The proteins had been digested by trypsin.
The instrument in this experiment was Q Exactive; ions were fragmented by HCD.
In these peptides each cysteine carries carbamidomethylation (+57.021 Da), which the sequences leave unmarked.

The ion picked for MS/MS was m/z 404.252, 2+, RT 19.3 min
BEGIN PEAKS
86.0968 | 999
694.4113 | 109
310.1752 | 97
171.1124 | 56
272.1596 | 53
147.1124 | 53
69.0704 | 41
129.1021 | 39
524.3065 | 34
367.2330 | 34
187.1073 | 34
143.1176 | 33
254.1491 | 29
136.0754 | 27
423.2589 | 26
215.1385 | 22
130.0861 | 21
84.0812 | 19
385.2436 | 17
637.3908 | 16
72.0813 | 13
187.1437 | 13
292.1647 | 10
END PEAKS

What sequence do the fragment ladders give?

The uncharged mass of the precursor at m/z 404.252 (2+) is 806.489 Da.

For the y series, read from the C-terminus and start from water plus a proton (19.018):
y1 147.1124: +128.0946 = K
y2 310.1752: +163.0628 = Y
y3 423.2589: +113.0837 = L/I
y4 524.3065: +101.0476 = T
y5 637.3908: +113.0843 = L/I
y6 694.4113: +57.0205 = G
The last y ion falls 113.09 short of MH+, which corresponds to L/I

b fragments, read from the N-terminus, starting with one proton (1.007):
b2 171.1124: +170.1051 = maybe A + V, or G + L/I; order not shown
b4 385.2436: +214.1312 = maybe L/I + T; order not shown
From the final b ion to the full peptide (MH+, water subtracted): 404.24 = a gap, left open

We match the spectrum to IGLTLYK, calculated mass 806.490 Da. These steps cannot tell L from I.

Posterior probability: 99%
Assigned peaks:
mz,ion
84.0812,imm. K-NH3
86.0968,imm. L/I
129.1021,y1-H2O
130.0861,y1-NH3
136.0754,imm. Y
143.1176,a2
147.1124,y1
171.1124,b2
187.1437,LT-CO internal
215.1385,LT internal
254.1491,GLT-H2O internal
272.1596,GLT internal
292.1647,y2-H2O
310.1752,y2
367.2330,b4-H2O
385.2436,b4
423.2589,y3
524.3065,y4
637.3908,y5
694.4113,y6